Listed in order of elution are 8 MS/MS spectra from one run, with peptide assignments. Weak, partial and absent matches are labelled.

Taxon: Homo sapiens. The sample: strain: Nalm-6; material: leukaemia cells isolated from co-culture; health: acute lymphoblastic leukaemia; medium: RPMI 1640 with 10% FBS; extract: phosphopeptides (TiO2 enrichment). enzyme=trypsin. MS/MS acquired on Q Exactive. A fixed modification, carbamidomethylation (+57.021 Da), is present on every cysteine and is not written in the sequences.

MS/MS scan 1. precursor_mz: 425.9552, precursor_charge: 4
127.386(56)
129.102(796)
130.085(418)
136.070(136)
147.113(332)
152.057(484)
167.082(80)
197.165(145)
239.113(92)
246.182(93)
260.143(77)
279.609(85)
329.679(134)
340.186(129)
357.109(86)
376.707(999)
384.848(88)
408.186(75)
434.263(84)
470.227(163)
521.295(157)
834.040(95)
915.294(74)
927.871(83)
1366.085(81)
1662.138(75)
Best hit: KIDTHPS[+79.9663]PSHSSTVK - likely; or KIDTHPSPS[+79.9663]HSSTVK - unlikely; or KIDT[+79.9663]HPSPSHSSTVK - unlikely
The site of the modification is ambiguous.
Identified fragments, taking the likeliest candidate: 129.102 is y1-H2O, 130.085 is y1-NH3, 147.113 is y1, 521.295 is y5, 329.679 is y6^2, 340.186 is b3-NH3, 246.182 is y2, 434.263 is y4

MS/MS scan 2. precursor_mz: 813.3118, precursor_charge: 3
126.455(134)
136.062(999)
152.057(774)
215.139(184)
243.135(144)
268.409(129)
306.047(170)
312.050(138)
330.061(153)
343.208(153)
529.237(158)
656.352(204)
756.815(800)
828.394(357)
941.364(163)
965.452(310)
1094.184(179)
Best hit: IET[+79.9663]DEEESCDNAHGDANQPAR - likely; or IETDEEES[+79.9663]CDNAHGDANQPAR - unlikely
The site of the modification is ambiguous.
Identified fragments, taking the likeliest candidate: 756.815 is y14^2, 828.394 is y8, 965.452 is y9, 656.352 is y6, 215.139 is a2, 941.364 is y17-H2O^2, 343.208 is y3, 243.135 is b2

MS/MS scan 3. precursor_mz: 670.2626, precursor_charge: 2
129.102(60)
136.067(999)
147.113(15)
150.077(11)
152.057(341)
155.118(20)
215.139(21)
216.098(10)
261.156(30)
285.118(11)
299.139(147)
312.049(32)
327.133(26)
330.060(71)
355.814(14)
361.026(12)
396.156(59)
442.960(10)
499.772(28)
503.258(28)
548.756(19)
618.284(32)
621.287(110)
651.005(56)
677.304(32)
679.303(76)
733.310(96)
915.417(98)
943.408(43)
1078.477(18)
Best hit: YYS[+79.9663]IDDNQNK - confident
Molecular formula: C54H79N14O24P
Order not shown by the fragments: S3-I4, N7-Q8
Identified fragments: 299.139 is a2, 915.417 is y8-H3PO4, 733.310 is y6, 129.102 is y1-H2O, 396.156 is b3-H3PO4, 618.284 is y5, 261.156 is y2, 503.258 is y4, 327.133 is b2, 1078.477 is y9-H3PO4, 147.113 is y1

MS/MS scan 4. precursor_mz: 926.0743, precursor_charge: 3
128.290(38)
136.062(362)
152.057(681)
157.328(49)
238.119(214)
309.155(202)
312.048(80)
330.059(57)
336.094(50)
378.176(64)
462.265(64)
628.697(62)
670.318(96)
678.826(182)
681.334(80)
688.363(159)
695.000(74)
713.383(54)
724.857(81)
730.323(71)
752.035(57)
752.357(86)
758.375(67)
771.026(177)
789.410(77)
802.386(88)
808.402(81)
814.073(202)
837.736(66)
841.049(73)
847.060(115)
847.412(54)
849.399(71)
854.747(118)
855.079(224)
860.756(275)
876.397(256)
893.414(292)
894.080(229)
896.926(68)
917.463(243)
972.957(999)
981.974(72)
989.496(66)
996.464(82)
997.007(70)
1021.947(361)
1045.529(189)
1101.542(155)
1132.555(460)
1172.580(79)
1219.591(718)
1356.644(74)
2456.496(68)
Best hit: S[+79.9663]APAS[+79.9663]PNHAGVLSAHSSGAQTPESLSR - likely; or S[+79.9663]APASPNHAGVLS[+79.9663]AHSSGAQTPESLSR - unlikely
The site of the modification is ambiguous.
Identified fragments, taking the likeliest candidate: 1219.591 is y12, 1132.555 is y11, 893.414 is p-H3PO4^3, 917.463 is y8, 238.119 is b3-H3PO4, 309.155 is b4-H3PO4, 1045.529 is y10, 678.826 is y13^2, 688.363 is y6, 670.318 is y13-NH3^2, 789.410 is y7, 1356.644 is y13, 730.323 is b15-H3PO4^2, 462.265 is y4, 336.094 is b3

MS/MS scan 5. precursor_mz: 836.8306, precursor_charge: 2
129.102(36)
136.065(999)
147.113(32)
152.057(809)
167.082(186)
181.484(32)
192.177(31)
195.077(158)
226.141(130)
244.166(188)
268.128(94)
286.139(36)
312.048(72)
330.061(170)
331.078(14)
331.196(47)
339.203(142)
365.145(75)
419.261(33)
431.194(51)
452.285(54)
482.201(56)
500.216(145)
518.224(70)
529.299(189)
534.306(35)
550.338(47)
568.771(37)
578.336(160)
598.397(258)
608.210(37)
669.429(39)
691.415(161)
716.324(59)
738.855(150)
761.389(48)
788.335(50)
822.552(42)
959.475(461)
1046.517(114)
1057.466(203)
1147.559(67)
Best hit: YS[+79.9663]PTSPTYS[+79.9663]PTSPK - confident
Molecular formula: C68H103N15O30P2
Order not shown by the fragments: Y1-S5, P6-S9, P10-T11
Identified fragments: 959.475 is y9-H3PO4, 1057.466 is y9, 529.299 is y5, 244.166 is y2, 1046.517 is y10-H3PO4, 268.128 is internal PTS-H2O, 518.224 is b5-H3PO4, 1147.559 is y11-H3PO4, 716.324 is b7-H3PO4, 431.194 is b4-H3PO4, 761.389 is y7-H3PO4, 331.196 is y3, 286.139 is internal PTS, 129.102 is y1-H2O, 147.113 is y1

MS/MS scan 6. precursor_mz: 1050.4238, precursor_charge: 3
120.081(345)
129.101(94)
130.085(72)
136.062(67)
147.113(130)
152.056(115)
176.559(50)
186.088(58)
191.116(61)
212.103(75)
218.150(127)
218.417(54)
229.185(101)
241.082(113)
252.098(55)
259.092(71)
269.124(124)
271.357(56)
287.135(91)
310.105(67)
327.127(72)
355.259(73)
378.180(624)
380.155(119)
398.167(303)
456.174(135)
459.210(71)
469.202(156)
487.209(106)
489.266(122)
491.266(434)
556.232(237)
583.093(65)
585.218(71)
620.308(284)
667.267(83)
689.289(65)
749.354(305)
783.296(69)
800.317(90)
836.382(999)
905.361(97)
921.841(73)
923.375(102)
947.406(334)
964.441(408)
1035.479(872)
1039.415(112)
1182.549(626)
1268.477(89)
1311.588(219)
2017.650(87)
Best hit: EGTQASEGYFSQS[+79.9663]QEEEFAQSEELCAK - possible; or EGTQASEGYFS[+79.9663]QSQEEEFAQSEELCAK - possible
The site of the modification is ambiguous.
Identified fragments, taking the likeliest candidate: 836.382 is y7, 1035.479 is y9, 1182.549 is y10, 378.180 is y3, 491.266 is y4, 964.441 is y8, 120.081 is Imm-F, 947.406 is y8-NH3, 749.354 is y6, 398.167 is b4-H2O, 620.308 is y5, 556.232 is b6-H2O, 1311.588 is y11, 469.202 is b5-H2O, 147.113 is y1, 218.150 is y2, 269.124 is internal GTQ-H2O, 241.082 is internal EE-H2O, 923.375 is b9, 905.361 is b9-H2O, 129.101 is y1-H2O, 287.135 is internal GTQ, 130.085 is y1-NH3, 459.210 is internal SEEL, 259.092 is internal EE

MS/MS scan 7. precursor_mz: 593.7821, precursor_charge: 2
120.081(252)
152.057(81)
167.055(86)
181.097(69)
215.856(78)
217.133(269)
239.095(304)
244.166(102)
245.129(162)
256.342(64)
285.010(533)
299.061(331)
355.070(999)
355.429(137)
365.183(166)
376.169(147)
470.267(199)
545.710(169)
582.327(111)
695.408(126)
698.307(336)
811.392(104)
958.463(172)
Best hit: MPFLSISS[+79.9663]PK - possible; or MPFLSIS[+79.9663]SPK - unlikely; or MPFLS[+79.9663]ISSPK - unlikely
The site of the modification is ambiguous.
Identified fragments, taking the likeliest candidate: 698.307 is y6, 120.081 is Imm-F, 958.463 is y8, 376.169 is b3, 811.392 is y7, 244.166 is y2

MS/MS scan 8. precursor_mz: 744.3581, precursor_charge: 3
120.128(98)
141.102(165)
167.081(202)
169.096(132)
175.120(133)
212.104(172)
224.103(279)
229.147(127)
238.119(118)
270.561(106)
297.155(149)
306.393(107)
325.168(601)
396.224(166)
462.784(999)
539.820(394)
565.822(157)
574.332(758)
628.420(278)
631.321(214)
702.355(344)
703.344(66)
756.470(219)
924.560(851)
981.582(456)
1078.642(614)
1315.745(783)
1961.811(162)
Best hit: SS[+79.9663]PAPNLAPAS[+79.9663]PGPAQLQLVR - likely; or S[+79.9663]SPAPNLAPAS[+79.9663]PGPAQLQLVR - unlikely
The site of the modification is ambiguous.
Identified fragments, taking the likeliest candidate: 462.784 is y8^2, 924.560 is y8, 1315.745 is y13-H3PO4, 574.332 is y11-H3PO4^2, 1078.642 is y10, 981.582 is y9, 539.820 is y10^2, 628.420 is y5, 756.470 is y6, 212.104 is internal PN, 396.224 is internal APNL, 141.102 is internal PA-CO, 297.155 is internal PAQ, 175.120 is y1, 169.096 is internal PA